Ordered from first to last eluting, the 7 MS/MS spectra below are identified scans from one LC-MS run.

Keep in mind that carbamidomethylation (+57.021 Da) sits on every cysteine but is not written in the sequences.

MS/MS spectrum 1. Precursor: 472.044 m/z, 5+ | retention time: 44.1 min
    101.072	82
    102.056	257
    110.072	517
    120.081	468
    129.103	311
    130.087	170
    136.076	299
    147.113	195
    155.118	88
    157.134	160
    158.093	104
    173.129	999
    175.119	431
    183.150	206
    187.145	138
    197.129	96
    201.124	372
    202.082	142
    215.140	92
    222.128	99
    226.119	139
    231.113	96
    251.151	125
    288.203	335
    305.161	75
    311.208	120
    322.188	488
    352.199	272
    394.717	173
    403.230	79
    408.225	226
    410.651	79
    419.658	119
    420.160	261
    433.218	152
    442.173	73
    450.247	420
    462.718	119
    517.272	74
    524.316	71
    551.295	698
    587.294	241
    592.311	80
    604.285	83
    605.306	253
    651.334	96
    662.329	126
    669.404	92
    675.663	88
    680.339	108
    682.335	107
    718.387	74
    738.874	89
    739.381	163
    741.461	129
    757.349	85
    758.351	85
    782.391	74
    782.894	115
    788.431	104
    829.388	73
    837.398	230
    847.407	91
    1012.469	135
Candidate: LSLTLHPDKNKDENAETQFR
How sure: 90%
Competing matches: n/a
Matched peaks: 175.119 y1, 322.188 y2, 450.247 y3, 551.295 y4, 680.339 y5, 201.124 b2, 158.093 y1-17, 305.161 y2-17, 662.329 y5-18, 847.407 y7-18, 837.398 y14-18(2+), 173.129 a2, 187.145 int. LT-28, 197.129 int. LT-18, 215.140 int. LT, 251.151 int. LH, 352.199 int. TLH, 101.072 Imm-Q, 102.056 Imm-E, 110.072 Imm-H, 120.081 Imm-F

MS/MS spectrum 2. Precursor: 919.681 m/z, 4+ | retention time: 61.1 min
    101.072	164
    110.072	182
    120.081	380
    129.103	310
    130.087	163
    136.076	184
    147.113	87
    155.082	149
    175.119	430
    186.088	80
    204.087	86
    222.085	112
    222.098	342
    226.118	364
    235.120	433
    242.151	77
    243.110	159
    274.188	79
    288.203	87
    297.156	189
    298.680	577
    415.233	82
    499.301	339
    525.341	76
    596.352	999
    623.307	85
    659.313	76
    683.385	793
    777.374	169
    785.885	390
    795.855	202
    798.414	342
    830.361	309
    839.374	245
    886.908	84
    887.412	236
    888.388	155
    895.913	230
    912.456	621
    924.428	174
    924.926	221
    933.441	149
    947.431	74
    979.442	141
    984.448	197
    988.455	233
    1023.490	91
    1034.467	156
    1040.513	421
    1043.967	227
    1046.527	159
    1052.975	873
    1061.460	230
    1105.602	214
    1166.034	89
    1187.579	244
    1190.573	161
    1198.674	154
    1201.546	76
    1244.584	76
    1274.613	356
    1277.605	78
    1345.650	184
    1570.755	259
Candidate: HPPLYSDHSPLCADSLGQEPGAASFQNDSPPQVR selected as M+1
How sure: 90%
Competing matches: n/a
Matched peaks: 175.119 y1, 274.188 y2, 499.301 y4, 596.352 y5, 298.680 y5(2+), 683.385 y6, 798.414 y7, 912.456 y8, 1040.513 y9, 1187.579 y10, 1274.613 y11, 1345.650 y12, 1570.755 y15, 785.885 y15(2+), 235.120 b2, 947.431 b8, 1034.467 b9, 795.855 b14(2+), 839.374 b15(2+), 895.913 b16(2+), 924.428 b17(2+), 988.455 b18(2+), 1052.975 b19(2+), 1023.490 y9-17, 777.374 y15-17(2+), 830.361 b15-18(2+), 886.908 b16-18(2+), 979.442 b18-18(2+), 1043.967 b19-18(2+), 155.082 int. PG, 186.088 int. GQ, 226.118 int. PQ, 243.110 int. QN, 297.156 int. PGAA, 101.072 Imm-Q, 110.072 Imm-H, 120.081 Imm-F, 136.076 Imm-Y, 887.412 b16-18(2+) isotope, 924.926 b17(2+) isotope

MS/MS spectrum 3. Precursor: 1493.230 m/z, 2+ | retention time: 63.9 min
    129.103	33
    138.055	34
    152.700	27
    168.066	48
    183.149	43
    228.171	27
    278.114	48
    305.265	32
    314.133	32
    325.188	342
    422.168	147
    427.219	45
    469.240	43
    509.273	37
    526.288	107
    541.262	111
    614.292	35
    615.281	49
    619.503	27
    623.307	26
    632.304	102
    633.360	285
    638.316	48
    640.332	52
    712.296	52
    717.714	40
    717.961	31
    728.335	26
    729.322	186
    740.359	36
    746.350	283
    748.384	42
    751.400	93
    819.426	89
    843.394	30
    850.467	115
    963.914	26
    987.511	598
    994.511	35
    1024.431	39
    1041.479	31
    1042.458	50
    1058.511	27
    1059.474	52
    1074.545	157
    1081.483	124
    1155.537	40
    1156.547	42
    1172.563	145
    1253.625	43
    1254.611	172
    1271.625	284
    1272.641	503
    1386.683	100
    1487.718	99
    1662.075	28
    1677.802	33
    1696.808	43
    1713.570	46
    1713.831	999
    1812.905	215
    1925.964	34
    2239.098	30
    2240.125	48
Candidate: NYGSPINPSEIVPETNPTSPAADGTQVTK selected as M+1
How sure: 90%
Competing matches: n/a
Matched peaks: 633.360 y6, 748.384 y7, 819.426 y8, 987.511 y10, 1074.545 y11, 1272.641 y13, 1386.683 y14, 1487.718 y15, 1713.831 y17, 1812.905 y18, 1925.964 y19, 2239.098 y22, 278.114 b2, 422.168 b4, 632.304 b6, 746.350 b7, 843.394 b8, 1059.474 b10, 1172.563 b11, 1271.625 b12, 129.103 y1-18, 1696.808 y17-17, 614.292 b6-18, 615.281 b6-17, 728.335 b7-18, 729.322 b7-17, 1041.479 b10-18, 1042.458 b10-17, 1155.537 b11-17, 1253.625 b12-18, 1254.611 b12-17, 314.133 int. PSE, 325.188 int. PIN, 427.219 int. PSEI, 509.273 int. PINPS, 526.288 int. PSEIV, 638.316 int. PINPSE, 1156.547 b11-17 isotope

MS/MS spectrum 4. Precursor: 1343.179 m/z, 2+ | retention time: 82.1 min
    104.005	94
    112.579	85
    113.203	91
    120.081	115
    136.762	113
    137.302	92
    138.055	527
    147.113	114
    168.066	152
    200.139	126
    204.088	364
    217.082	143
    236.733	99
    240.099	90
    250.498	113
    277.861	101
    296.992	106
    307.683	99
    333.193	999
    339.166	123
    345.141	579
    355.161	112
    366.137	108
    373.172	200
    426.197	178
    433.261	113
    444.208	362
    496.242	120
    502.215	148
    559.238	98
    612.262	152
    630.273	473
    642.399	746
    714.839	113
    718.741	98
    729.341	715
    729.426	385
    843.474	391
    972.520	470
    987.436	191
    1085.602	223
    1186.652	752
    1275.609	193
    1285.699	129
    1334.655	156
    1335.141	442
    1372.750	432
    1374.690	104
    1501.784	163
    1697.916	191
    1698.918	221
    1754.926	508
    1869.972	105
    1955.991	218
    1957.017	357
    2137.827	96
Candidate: ADVSEQVSNGPVESVTLENSPLVWK selected as M+1
How sure: 90%
Competing matches: n/a
Matched peaks: 147.113 y1, 333.193 y2, 642.399 y5, 729.426 y6, 843.474 y7, 972.520 y8, 1085.602 y9, 1186.652 y10, 1285.699 y11, 1372.750 y12, 1501.784 y13, 1697.916 y15, 1754.926 y16, 1955.991 y18, 373.172 b4, 502.215 b5, 630.273 b6, 729.341 b7, 987.436 b10, 355.161 b4-18, 612.262 b6-18, 217.082 int. SE, 345.141 int. SEQ, 444.208 int. VSEQ, 1698.918 y15 isotope

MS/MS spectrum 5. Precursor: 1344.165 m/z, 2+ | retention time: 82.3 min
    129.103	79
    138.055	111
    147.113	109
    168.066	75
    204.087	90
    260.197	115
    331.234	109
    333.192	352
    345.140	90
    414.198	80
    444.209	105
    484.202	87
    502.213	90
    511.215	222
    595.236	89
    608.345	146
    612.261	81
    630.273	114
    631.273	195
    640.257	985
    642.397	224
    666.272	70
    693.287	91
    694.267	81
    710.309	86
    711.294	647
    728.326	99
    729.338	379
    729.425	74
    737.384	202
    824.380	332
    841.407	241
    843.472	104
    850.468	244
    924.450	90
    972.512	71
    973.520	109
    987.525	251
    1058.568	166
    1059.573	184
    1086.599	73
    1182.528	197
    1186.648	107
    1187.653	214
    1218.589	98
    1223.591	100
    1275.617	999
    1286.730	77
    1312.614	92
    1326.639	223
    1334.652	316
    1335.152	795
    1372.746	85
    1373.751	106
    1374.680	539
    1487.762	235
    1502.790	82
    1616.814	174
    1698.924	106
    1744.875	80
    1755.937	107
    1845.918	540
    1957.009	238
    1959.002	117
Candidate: QLGDNEAITQEIVGCAHLENYALK selected as M+1
How sure: 90%
Competing matches: n/a
Matched peaks: 147.113 y1, 260.197 y2, 331.234 y3, 608.345 y5, 737.384 y6, 850.468 y7, 987.525 y8, 1058.568 y9, 1218.589 y10, 1275.617 y11, 1374.680 y12, 1487.762 y13, 1616.814 y14, 1744.875 y15, 1845.918 y16, 1959.002 y17, 414.198 b4, 728.326 b7, 841.407 b8, 129.103 y1-18, 511.215 b5-17, 640.257 b6-17, 710.309 b7-18, 711.294 b7-17, 824.380 b8-17, 924.450 b9-18, 1182.528 b11-17, 1334.652 prec-18(2+), 1335.152 prec-17(2+), 1059.573 y9 isotope

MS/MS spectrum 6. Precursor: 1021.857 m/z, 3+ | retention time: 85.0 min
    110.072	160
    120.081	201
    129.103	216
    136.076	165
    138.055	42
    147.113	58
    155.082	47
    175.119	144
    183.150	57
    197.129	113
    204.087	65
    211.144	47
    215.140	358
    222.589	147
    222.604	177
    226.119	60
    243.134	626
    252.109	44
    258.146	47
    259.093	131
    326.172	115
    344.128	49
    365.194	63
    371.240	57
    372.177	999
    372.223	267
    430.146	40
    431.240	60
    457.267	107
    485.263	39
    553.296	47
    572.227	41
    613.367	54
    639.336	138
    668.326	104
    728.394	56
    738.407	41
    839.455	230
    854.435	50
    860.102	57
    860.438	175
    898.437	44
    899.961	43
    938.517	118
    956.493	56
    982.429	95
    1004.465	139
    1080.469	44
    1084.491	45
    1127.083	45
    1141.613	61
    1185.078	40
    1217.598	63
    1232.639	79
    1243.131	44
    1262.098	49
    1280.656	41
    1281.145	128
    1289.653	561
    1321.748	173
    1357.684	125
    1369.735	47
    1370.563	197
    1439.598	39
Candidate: IEEIPLDQVDIDKENEMLVTVAHFHK selected as M+1
How sure: 90%
Competing matches: n/a
Matched peaks: 147.113 y1, 431.240 y3, 639.336 y5, 738.407 y6, 839.455 y7, 938.517 y8, 1127.083 y19(2+), 1289.653 y22(2+), 243.134 b2, 372.177 b3, 485.263 b4, 129.103 y1-18, 1280.656 y22-18(2+), 1281.145 y22-17(2+), 215.140 a2, 457.267 a4, 183.150 int. IP-28, 211.144 int. IP, 258.146 int. KE, 259.093 int. EE, 326.172 int. PLD, 553.296 int. PLDQV, 668.326 int. PLDQVD, 110.072 Imm-H, 120.081 Imm-F

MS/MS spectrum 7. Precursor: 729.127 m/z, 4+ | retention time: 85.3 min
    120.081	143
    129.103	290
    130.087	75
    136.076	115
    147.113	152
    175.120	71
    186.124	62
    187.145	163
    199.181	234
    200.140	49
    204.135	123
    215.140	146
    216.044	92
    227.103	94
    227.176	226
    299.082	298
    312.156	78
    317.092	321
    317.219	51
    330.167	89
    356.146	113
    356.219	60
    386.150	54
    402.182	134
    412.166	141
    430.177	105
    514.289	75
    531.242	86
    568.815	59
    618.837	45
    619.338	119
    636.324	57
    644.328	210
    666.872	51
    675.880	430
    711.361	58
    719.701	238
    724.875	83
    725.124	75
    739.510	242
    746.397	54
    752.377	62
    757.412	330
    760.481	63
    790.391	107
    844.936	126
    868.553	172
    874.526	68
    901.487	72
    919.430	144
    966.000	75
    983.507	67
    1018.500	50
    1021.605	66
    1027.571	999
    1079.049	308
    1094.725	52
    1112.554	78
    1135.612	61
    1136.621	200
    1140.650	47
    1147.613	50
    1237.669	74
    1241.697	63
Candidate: KADTDLLPEEIGKLEDKVECANNALK
How sure: 90%
Competing matches: n/a
Matched peaks: 147.113 y1, 790.391 y7, 919.430 y8, 1018.500 y9, 752.377 y13(2+), 844.936 y15(2+), 901.487 y16(2+), 966.000 y17(2+), 1079.049 y19(2+), 719.701 y19(3+), 200.140 b2, 531.242 b5, 644.328 b6, 757.412 b7, 983.507 b9, 1112.554 b10, 129.103 y1-18, 130.087 y1-17, 724.875 prec-17(4+), 312.156 int. TDL-18, 330.167 int. TDL, 356.146 int. PEE, 725.124 prec-17(4+) isotope

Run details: The sample analysed here came from Homo sapiens. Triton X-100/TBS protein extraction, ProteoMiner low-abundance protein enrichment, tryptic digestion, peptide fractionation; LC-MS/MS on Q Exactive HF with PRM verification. Sample conditions: material: kidney tissue; method: LC-MS/MS, Q Exactive HF. For digestion, trypsin was used. Fragmentation was done with HCD.